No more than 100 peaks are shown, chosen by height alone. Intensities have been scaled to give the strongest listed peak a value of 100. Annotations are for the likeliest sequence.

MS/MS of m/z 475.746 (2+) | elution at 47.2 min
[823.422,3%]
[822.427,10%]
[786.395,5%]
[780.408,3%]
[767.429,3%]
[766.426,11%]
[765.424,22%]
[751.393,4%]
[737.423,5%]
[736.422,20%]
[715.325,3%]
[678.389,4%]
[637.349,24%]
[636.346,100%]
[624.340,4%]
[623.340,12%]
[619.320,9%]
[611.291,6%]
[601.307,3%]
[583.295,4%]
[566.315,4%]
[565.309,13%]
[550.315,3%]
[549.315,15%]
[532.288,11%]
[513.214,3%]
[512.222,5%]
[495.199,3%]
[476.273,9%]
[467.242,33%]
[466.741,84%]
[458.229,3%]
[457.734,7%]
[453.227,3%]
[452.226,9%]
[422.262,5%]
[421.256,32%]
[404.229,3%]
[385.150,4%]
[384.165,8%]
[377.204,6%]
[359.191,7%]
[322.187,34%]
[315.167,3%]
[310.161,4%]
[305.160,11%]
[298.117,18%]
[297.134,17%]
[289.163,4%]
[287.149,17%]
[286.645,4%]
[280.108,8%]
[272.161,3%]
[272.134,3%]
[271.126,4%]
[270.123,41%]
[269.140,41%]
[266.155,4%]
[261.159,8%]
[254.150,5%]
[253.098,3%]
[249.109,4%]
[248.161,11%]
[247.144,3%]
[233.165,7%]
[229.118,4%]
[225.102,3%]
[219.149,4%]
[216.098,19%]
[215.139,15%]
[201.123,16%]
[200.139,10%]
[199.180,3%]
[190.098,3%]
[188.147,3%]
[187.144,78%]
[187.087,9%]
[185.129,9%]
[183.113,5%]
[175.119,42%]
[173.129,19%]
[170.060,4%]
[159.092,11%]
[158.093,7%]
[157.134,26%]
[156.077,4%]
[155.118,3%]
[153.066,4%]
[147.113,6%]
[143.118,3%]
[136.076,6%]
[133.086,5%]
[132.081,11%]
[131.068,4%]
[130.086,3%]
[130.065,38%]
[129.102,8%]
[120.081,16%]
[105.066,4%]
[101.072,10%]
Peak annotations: 175.119 [y1], 322.187 [y2], 421.256 [y3], 549.315 [y4], 636.346 [y5], 822.427 [y6], 158.093 [y1-NH3], 305.160 [y2-NH3], 404.229 [y3-NH3], 532.288 [y4-NH3], 619.320 [y5-NH3], 310.161 [y5-NH3++], 297.134 [b2-H2O], 298.117 [b2-NH3], 384.165 [b3-H2O], 385.150 [b3-NH3], 512.222 [b4-H2O], 513.214 [b4-NH3], 611.291 [b5-H2O], 101.072 [a1], 287.149 [a2], 466.741 [prec-H2O++], 216.098 [internal SQ], 219.149 [internal VF-CO], 247.144 [internal VF], 315.167 [internal SQV], 120.081 [imm. F], 159.092 [imm. W], 422.262 [y3 M+1], 467.242 [prec-H2O++ M+1], 550.315 [y4 M+1], 637.349 [y5 M+1]
Candidates, best first:
#1 QWSQVFR | 0.99
Mods: none
Chemical formula: C44H63N13O11
Calculated mass: 949.4770 Da
Share of listed intensity explained: 48%
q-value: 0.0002
Protein: LINE-1 type transposase domain-containing protein 1 (L1td1, Q587J6)
Species: Mus musculus
Order taken from the database: none
Likely interfering peptide: TIIFVETK, charge 2, m/z 475.78; its peaks: 147.113 [y1], 215.139 [b2], 248.161 [y2], 377.204 [y3], 476.273 [y4], 623.340 [y5], 736.422 [y6]

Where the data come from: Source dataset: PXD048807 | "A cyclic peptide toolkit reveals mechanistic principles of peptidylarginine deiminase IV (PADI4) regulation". Taxon: Mus musculus. Conditions of this sample: strain: E14 mouse embryonic stem cells; material: cell lysate; genotype: stable expression of human PADI4; extract: cyclic peptide pull-down. Protease used: trypsin. Fragment spectra were generated by HCD and measured on Q Exactive.